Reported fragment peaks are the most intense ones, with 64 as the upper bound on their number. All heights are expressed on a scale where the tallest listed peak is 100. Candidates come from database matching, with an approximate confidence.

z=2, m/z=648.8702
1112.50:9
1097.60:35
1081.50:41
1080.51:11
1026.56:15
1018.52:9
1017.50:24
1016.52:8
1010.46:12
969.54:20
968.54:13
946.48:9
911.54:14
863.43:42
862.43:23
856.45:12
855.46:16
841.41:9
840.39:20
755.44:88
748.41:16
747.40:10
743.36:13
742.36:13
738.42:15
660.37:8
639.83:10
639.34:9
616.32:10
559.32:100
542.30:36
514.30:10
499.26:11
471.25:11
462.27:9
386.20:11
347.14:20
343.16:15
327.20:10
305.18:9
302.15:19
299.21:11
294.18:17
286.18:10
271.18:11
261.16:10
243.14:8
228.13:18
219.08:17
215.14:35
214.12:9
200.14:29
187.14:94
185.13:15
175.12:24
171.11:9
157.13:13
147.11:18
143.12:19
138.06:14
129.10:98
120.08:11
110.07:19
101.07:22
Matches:
* AKADGVPVPPAFK [confident]
Modified residues: none | Error: +1.6 ppm | Explained intensity: 41% | Species: Rhizobium johnstonii | Neutral mass: 1295.726 Da | Order not shown by the fragments: A1-K2, G5-V6, P10-A11
Peak annotations:
* 147.11 = y1
* 294.18 = y2
* 462.27 = y4
* 559.32 = y5
* 755.44 = y7
* 911.54 = y9
* 1026.56 = y10
* 1097.60 = y11
* 200.14 = b2
* 271.18 = b3
* 386.20 = b4
* 542.30 = b6
* 639.34 = b7
* 738.42 = b8
* 129.10 = y1-H2O
* 514.30 = a6
* 343.16 = int(ADGV)
* 120.08 = imm. F

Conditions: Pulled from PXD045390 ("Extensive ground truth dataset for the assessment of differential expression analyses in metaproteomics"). The digestion used trypsin. Spectra from Orbitrap Exploris 480, fragmentation method HCD.